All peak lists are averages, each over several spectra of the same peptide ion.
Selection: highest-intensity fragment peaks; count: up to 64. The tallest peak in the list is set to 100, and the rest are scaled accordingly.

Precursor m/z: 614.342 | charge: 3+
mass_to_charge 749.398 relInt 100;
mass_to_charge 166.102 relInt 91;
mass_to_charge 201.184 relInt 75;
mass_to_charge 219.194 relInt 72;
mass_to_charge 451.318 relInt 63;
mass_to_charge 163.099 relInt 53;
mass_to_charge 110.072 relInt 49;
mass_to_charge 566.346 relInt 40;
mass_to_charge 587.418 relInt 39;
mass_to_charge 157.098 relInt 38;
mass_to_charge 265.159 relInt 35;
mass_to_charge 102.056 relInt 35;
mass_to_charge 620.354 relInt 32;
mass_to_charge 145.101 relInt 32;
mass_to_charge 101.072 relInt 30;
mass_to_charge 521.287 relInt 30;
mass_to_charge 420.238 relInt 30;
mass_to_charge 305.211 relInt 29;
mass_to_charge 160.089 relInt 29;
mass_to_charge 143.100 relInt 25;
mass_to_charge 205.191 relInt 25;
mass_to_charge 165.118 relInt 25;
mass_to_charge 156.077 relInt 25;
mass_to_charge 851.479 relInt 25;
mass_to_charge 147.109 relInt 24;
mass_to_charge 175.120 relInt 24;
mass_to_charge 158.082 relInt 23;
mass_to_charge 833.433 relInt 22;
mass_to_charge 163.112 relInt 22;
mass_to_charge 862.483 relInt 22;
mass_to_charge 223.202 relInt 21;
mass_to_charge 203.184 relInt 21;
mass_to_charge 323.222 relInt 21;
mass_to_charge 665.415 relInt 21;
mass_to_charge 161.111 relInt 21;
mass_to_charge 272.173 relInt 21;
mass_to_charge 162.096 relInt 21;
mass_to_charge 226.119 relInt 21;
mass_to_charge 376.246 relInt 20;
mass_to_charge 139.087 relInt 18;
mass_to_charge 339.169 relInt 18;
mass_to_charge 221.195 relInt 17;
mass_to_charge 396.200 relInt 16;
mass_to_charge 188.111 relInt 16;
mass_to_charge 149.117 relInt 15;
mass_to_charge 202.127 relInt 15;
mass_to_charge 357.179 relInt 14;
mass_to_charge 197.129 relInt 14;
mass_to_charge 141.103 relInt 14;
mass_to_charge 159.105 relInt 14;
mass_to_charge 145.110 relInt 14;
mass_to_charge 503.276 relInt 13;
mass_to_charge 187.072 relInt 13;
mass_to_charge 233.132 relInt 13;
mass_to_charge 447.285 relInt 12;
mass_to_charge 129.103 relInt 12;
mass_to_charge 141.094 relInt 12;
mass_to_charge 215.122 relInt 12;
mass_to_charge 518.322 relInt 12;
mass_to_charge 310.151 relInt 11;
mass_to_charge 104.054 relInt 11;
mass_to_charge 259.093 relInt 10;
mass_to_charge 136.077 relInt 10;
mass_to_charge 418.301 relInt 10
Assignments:
m/z 451.318: y(1)
m/z 566.346: y(2)
m/z 665.415: y(3)
m/z 851.479: y(5)
m/z 420.238: b(1)
m/z 521.287: b(2)
m/z 620.354: b(3)
m/z 749.398: b(4)
m/z 862.483: b(5)
m/z 503.276: b(2)-18
m/z 101.072: imm(Q)
m/z 102.056: imm(E)
m/z 305.211: whole tag
Top candidate: [iTRAQ8plex]-DTVEIQGEVDK[iTRAQ8plex]
Chance of being right: 99%
PTMs: an iTRAQ 8-plex tag on the N-terminus and an iTRAQ 8-plex tag on K11; Calculated mass: 1840.0039 Da; Intensity explained: 28%; From protein: Protein YgiW (ygiW, P0ADU5); Location: 103-113

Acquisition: Organism of origin: Escherichia coli. Note that fragmentation was by HCD.